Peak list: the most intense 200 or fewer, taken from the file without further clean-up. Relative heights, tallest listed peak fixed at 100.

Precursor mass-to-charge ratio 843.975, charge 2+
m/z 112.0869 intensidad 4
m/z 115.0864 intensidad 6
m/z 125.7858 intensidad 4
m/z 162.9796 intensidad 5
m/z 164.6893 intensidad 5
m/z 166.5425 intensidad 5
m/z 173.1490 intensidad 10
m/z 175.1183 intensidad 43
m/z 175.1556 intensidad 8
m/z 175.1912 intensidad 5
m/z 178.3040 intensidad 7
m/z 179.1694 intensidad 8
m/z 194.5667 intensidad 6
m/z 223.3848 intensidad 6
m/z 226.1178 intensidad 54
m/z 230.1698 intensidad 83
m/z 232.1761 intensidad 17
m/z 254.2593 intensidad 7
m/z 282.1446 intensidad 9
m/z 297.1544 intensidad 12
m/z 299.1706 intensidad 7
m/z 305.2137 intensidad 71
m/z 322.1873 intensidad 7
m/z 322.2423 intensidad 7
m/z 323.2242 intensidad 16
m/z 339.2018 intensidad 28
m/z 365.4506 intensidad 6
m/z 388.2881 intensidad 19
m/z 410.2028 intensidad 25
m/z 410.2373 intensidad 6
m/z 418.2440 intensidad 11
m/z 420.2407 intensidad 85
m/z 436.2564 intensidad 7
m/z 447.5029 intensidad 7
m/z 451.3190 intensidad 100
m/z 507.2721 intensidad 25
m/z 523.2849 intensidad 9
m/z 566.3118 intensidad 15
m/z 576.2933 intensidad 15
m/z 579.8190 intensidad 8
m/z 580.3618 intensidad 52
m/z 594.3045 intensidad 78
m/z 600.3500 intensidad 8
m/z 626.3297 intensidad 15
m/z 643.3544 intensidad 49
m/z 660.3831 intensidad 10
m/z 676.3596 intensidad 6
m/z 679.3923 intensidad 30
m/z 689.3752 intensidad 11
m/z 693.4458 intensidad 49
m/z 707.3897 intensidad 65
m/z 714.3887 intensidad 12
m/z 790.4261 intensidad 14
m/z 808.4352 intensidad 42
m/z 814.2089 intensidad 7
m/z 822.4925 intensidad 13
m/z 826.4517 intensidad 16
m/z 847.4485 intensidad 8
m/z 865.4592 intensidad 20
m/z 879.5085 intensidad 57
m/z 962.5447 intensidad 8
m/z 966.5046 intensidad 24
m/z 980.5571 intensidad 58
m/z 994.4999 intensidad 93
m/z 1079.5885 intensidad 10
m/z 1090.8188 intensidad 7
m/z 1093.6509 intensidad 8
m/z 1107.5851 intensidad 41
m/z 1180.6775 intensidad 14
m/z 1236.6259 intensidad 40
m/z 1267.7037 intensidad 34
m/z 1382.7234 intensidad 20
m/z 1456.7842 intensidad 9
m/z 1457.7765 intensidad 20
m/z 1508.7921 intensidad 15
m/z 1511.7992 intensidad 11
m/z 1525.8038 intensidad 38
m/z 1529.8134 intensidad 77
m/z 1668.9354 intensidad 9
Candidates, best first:
#1 (+304.21)-DSSITGELEK(+304.21) - 99%
Molecular formula: C60[13C]14H125N13[15N]4O26; Calculated monoisotopic mass: 1685.9333 Da; Intensity explained: 58%; Cleavages seen: 9 of 9; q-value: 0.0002; Taxon: Mus musculus; Observed mass: 1685.935 Da; Residues whose order the peaks leave open: none
Labelled peaks:
305.2137 → tag ion
420.2407 → b(1)
451.3190 → y(1)
507.2721 → b(2)
566.3118 → a(3)
576.2933 → b(3)-H2O
580.3618 → y(2)
594.3045 → b(3)
679.3923 → a(4)
689.3752 → b(4)-H2O
693.4458 → y(3)
707.3897 → b(4)
790.4261 → b(5)-H2O
808.4352 → b(5)
822.4925 → y(4)
847.4485 → b(6)-H2O
865.4592 → b(6)
879.5085 → y(5)
962.5447 → y(6)-H2O
966.5046 → a(7)
980.5571 → y(6)
994.4999 → b(7)
1079.5885 → a(8)
1093.6509 → y(7)
1107.5851 → b(8)
1180.6775 → y(8)
1236.6259 → b(9)
1267.7037 → y(9)

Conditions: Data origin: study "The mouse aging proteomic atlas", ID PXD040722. The material is from Mus musculus. The sample: strain: C57BL/6J; genotype: wild type; mixed in run: ages 6, 15, 24 and 30 months. Peptides were produced with trypsin as the protease. Analysis was carried out on Orbitrap Fusion Lumos.